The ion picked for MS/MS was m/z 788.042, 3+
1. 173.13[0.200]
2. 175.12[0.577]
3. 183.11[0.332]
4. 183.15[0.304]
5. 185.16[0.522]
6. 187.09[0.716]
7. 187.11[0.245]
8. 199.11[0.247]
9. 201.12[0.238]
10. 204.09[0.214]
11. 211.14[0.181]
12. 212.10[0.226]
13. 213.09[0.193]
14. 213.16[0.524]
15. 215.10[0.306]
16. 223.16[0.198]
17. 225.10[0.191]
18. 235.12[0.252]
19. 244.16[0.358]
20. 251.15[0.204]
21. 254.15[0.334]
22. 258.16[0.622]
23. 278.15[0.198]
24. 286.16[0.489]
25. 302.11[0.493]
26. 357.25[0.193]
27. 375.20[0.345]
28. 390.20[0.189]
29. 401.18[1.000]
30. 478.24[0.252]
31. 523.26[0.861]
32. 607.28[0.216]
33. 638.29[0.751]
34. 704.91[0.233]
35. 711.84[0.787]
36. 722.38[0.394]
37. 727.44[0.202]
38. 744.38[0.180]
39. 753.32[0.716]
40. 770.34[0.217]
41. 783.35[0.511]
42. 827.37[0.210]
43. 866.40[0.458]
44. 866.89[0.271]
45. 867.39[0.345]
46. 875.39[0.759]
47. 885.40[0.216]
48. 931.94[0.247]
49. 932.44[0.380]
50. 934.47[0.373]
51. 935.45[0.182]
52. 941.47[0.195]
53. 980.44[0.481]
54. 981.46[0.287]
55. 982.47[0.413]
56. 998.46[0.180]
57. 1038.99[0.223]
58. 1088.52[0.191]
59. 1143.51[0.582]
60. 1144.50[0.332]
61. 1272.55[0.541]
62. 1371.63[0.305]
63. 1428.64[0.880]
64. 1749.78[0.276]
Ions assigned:
175.12,y(1) +R
523.26,y(4) +YNA
638.29,y(5) +D
753.32,y(6) +D
866.40,y(7) +L
980.44,y(8) +N
1143.51,y(9) +Y
1272.55,y(10) +E
1371.63,y(11) +V
1428.64,y(12) +G
783.35,y(13)²⁺ +H
1749.78,y(15) +PS
875.39,y(15)²⁺
931.94,y(16)²⁺ +L
1038.99,y(18)²⁺ +DV
286.16,b(2) +VW
401.18,b(3) +D
934.47,b(8)
866.89,y(15)-NH3²⁺
258.16,a(2)
183.15,int LP-CO
185.16,int VL-CO
187.11,int DV-CO
211.14,int LP
213.16,int VL
215.10,int DV
225.10,int SH
302.11,int WD
478.24,int PSHGV
607.28,int PSHGVE
867.39,y(15)-NH3²⁺ 13C
932.44,y(16)²⁺ 13C
Assignment: VWDVLPSHGVEYNLDDYNAR 99%
Modifications: none; Monoisotopic mass: 2361.1026 Da; Intensity explained: 63%; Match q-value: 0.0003; Observed mass: 2361.104 Da

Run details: The sample analysed here came from Trichuris suis. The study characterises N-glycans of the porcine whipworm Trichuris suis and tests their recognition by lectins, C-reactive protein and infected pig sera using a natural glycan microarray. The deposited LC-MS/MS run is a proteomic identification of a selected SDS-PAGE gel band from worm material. The enzyme used for digestion was trypsin. MS instrument: Q Exactive.